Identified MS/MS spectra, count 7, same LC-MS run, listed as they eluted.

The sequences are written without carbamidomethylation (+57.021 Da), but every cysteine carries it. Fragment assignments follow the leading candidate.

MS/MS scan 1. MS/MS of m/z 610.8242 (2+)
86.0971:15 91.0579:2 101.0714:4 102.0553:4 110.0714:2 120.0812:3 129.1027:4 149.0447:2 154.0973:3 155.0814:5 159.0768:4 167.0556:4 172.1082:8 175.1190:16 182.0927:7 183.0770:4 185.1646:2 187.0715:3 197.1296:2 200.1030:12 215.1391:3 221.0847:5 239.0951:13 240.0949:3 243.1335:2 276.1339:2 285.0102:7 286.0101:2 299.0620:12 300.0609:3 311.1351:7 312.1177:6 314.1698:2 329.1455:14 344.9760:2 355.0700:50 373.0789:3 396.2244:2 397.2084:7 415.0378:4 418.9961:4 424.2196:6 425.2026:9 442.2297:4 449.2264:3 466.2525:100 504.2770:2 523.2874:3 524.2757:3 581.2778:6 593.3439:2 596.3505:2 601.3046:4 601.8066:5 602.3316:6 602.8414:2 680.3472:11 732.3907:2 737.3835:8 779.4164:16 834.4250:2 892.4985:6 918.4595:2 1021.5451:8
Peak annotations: 86.10 imm. L/I | 101.07 a1+ | 102.06 imm. E | 110.07 imm. H | 155.08 internal-PG | 172.11 a2+ | 175.12 y1+ | 182.09 b2-H2O+ | 183.08 b2-NH3+ | 200.10 b2+ | 215.14 internal-EI-CO | 243.13 internal-EI | 311.14 b3-H2O+ | 312.12 b3-NH3+ | 314.17 internal-AEI | 329.15 b3+ | 424.22 b4-H2O+ | 425.20 b4-NH3+ | 442.23 b4+ | 449.23 y4-NH3+ | 466.25 y4+ | 523.29 b5-H2O+ | 524.28 b5-NH3+ | 581.28 y5+ | 680.35 y6+ | 737.38 b7-H2O+ | 779.42 y7+ | 892.50 y8+ | 1021.55 y9+
Interpretation: QAEIVVDPGHR (0.99)
Calculated mass: 1219.6309 Da
Mass error: +2.4 ppm
From protein: Mycothiol acetyltransferase (mshD, Q0RS64)
Organism: Frankia alni

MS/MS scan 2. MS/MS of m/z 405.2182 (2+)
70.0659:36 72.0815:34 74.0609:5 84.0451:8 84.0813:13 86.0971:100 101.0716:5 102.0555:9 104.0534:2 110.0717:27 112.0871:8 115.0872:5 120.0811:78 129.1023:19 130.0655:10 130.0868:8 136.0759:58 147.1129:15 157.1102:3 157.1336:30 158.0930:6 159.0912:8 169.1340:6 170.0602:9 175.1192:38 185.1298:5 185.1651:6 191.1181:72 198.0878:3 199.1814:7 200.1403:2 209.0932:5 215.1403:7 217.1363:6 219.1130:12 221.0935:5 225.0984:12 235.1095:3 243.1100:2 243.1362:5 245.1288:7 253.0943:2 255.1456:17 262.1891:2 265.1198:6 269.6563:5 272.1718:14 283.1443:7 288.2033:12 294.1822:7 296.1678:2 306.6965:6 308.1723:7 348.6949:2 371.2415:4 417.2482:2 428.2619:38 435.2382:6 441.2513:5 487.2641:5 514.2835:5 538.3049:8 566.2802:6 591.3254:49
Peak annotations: 70.07 imm. P | 72.08 imm. V | 112.09 imm. R-NH3 | 120.08 imm. F | 136.08 imm. Y | 157.11 y1-H2O+ | 158.09 y1-NH3+ | 175.12 y1+ | 191.12 a2+ | 219.11 b2+ | 221.09 internal-YG | 255.15 y2-NH3+ | 272.17 y2+ | 296.17 y5++ | 371.24 y3+ | 428.26 y4+ | 591.33 y5+
Interpretation: AFYGVPR (0.99)
Calculated mass: 808.4232 Da
Mass error: -1.6 ppm
From protein: 5'-3' exonuclease (FRAAL3760, Q0RJA9)
Organism: Frankia alni

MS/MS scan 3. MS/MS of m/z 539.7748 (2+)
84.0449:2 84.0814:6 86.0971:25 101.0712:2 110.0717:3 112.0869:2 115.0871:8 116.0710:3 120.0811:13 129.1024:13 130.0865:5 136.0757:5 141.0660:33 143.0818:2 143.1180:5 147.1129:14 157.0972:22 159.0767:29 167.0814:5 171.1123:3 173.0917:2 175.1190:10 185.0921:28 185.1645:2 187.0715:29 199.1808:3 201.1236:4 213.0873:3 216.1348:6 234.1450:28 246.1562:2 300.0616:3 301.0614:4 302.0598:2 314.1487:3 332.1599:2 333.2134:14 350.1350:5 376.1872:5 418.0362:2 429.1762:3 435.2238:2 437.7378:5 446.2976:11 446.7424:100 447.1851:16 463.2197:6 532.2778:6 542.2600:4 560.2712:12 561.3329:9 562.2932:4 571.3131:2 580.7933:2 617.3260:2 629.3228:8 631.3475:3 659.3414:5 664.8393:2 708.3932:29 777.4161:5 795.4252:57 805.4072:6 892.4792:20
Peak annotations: 84.08 imm. K-NH3 | 86.10 imm. L/I | 120.08 imm. F | 129.10 y1-H2O+ | 130.09 y1-NH3+ | 147.11 y1+ | 157.10 internal-PS-CO | 159.08 a2+ | 167.08 internal-PS-H2O | 185.09 internal-PS | 187.07 b2+ | 213.09 internal-DP | 216.13 y2-H2O+ | 234.15 y2+ | 314.15 internal-PSF-H2O | 332.16 internal-PSF | 333.21 y3+ | 350.14 internal-SFD | 376.19 internal-FDI | 437.74 y8-H2O++ | 446.30 y4+ | 446.74 y8++ | 447.19 internal-DPSF | 463.22 internal-SFDI | 560.27 internal-PSFDI | 659.34 internal-PSFDIV | 708.39 y6+ | 777.42 y7-H2O+ | 795.43 y7+ | 892.48 y8+
Interpretation: ADPSFDIVSK (0.99)
Calculated mass: 1077.5342 Da
Mass error: +0.7 ppm
From protein: Nucleotide-binding protein FRAAL1054 (FRAAL1054, Q0RRU6)
Organism: Frankia alni

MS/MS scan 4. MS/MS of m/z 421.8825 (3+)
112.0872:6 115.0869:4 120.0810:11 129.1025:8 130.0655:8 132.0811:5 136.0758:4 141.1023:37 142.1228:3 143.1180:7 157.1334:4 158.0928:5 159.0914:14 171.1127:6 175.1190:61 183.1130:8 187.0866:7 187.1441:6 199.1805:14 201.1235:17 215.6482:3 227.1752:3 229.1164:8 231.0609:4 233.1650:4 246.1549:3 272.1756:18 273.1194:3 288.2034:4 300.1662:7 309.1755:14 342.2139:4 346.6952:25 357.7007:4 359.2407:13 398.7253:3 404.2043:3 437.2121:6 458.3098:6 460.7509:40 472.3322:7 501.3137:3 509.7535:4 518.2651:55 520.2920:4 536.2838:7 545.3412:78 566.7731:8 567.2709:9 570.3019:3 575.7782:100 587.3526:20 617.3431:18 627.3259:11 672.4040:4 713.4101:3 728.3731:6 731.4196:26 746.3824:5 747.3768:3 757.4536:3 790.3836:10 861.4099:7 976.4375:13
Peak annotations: 112.09 imm. R-NH3 | 120.08 imm. F | 158.09 y1-NH3+ | 175.12 y1+ | 201.12 a2+ | 229.12 b2+ | 231.06 internal-DD | 273.12 y2-NH3+ | 346.70 y5++ | 404.20 y6++ | 437.21 y3+ | 460.75 y7++ | 509.75 y8-NH3++ | 518.27 y8++ | 536.28 y4+ | 566.77 y9-H2O++ | 567.27 y9-NH3++ | 575.78 y9++ | 790.38 y6-NH3+
Interpretation: IDDLDRVFDR (0.99)
Calculated mass: 1262.6255 Da
Mass error: +0.1 ppm
From protein: DNA-directed RNA polymerase subunit beta' (rpoC, Q0RRS9)
Organism: Frankia alni
Further peaks fit a co-eluting peptide: IWSVIAR, charge 2, m/z 422.76; its peaks: 246.15 y2+ | 359.24 y3+ | 458.31 y4+ | 545.34 y5+ | 731.42 y6+

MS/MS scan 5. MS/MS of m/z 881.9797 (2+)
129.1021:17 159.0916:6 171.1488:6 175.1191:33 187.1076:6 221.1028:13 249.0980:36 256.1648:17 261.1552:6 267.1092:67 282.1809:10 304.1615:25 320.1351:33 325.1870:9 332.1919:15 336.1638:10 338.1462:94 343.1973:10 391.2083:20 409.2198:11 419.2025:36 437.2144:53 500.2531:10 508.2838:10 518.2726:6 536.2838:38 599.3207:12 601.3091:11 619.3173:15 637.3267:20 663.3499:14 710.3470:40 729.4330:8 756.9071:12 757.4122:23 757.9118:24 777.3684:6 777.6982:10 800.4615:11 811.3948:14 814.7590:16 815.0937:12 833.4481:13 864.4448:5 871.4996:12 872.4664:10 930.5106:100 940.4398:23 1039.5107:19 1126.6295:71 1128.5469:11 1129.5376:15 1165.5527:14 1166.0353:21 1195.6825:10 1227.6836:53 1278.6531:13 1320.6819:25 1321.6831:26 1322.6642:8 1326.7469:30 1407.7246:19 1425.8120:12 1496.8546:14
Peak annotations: 129.10 y1-H2O+ | 187.11 y2-NH3+ | 249.10 b2-H2O+ | 261.16 y3+ | 267.11 b2+ | 320.14 b3-H2O+ | 332.19 y4+ | 338.15 b3+ | 409.22 a4+ | 419.20 b4-H2O+ | 437.21 b4+ | 500.25 internal-PGLTM | 518.27 b5-H2O+ | 536.28 b5+ | 599.32 internal-PGLTMV | 619.32 b6-H2O+ | 637.33 b6+ | 663.35 y7+ | 833.45 b8+ | 930.51 b9+ | 1126.63 y12+ | 1227.68 y13+ | 1326.75 y14+ | 1425.81 y15+ | 1496.85 y16+
Interpretation: EHAVVTPVPGLTMVAGGK (0.99)
Calculated mass: 1761.9447 Da
Mass error: +0.1 ppm
From protein: Glycerol-3-phosphate dehydrogenase (FRAAL1569, Q0RQF1)
Organism: Frankia alni
Further peaks fit a co-eluting peptide: VGVVSPALVETPPPDER, charge 2, m/z 881.48; its peaks: 175.12 y1+ | 256.16 b3+ | 304.16 y2+ | 710.35 y6+ | 811.39 y7+ | 940.44 y8+ | 1039.51 y9+ | 1320.68 y12+

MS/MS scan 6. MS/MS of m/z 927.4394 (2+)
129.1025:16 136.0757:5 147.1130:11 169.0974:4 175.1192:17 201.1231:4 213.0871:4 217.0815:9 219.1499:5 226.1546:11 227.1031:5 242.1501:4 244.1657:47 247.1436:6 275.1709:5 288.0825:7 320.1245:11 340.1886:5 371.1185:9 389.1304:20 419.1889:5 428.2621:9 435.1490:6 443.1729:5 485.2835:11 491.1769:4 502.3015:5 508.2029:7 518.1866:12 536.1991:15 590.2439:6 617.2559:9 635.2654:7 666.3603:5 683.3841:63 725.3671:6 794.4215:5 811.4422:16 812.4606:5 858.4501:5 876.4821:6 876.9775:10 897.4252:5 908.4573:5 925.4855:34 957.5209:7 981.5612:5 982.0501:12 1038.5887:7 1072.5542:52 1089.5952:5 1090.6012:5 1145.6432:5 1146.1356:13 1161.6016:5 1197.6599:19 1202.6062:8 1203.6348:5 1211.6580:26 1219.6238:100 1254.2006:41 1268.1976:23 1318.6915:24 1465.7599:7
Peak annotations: 175.12 y1+ | 217.08 b2+ | 219.15 internal-FV-CO | 247.14 internal-FV | 288.08 internal-DGD | 320.12 internal-GDF | 371.12 b4-H2O+ | 389.13 b4+ | 428.26 y4+ | 435.15 internal-DGDF | 485.28 y5+ | 508.20 a5+ | 518.19 b5-H2O+ | 536.20 b5+ | 617.26 b6-H2O+ | 635.27 b6+ | 666.36 y7-NH3+ | 683.38 y7+ | 794.42 y8-NH3+ | 811.44 y8+ | 908.46 y9-NH3+ | 925.49 y9+ | 1072.55 y10+ | 1202.61 y11-NH3+ | 1219.62 y11+ | 1318.69 y12+ | 1465.76 y13+
Interpretation: TDGDFVFFNQPTGPGVR (0.90)
Calculated mass: 1852.8744 Da
Mass error: -5.5 ppm
From protein: Transport associated protein (FRAAL6074, Q0RCX6)
Organism: Frankia alni

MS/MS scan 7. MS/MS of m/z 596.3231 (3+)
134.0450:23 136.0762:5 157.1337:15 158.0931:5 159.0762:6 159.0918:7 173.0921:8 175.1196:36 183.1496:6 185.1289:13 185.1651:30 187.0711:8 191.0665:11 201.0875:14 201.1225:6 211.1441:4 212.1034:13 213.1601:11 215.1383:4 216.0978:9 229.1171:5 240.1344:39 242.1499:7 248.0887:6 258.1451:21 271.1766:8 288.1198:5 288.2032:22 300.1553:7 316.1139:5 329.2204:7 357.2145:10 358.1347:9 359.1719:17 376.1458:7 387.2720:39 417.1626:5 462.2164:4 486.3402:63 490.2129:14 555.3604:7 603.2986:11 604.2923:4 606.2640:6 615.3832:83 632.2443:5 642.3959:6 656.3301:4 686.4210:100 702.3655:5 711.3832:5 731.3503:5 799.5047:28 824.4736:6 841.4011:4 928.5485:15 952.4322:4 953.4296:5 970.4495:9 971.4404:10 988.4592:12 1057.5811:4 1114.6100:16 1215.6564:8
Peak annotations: 157.13 internal-LA-CO | 158.09 y1-NH3+ | 159.08 internal-TG | 173.09 internal-AE-CO | 175.12 y1+ | 185.13 internal-LA | 185.17 internal-LV-CO | 187.07 internal-GE | 201.09 internal-AE | 201.12 internal-SL | 213.16 internal-LV | 216.10 internal-NT | 229.12 internal-EV | 240.13 b3-H2O+ | 258.15 b3+ | 271.18 y2-NH3+ | 288.12 internal-TGE | 288.20 y2+ | 300.16 internal-AEV | 316.11 internal-GEE | 329.22 a4+ | 357.21 b4+ | 387.27 y3+ | 417.16 internal-TGEE | 486.34 y4+ | 615.38 y5+ | 656.33 b7-NH3+ | 686.42 y6+ | 799.50 y7+ | 841.40 b9-H2O+ | 928.55 y8+ | 970.45 b10-H2O+ | 971.44 b10-NH3+ | 988.46 b10+ | 1057.58 y9+ | 1114.61 y10+ | 1215.66 y11+
Interpretation: GSLVNTTGEELAEVVLR (0.99)
Calculated mass: 1785.9472 Da
Mass error: +0.1 ppm
From protein: Probable acetyl-CoA acetyltransferase (FRAAL3973, Q0RIQ2)
Organism: Frankia alni

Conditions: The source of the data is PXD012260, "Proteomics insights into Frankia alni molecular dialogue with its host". Biological source: Frankia alni ACN14a. Digestion protease: trypsin. Acquisition instrument: Q Exactive.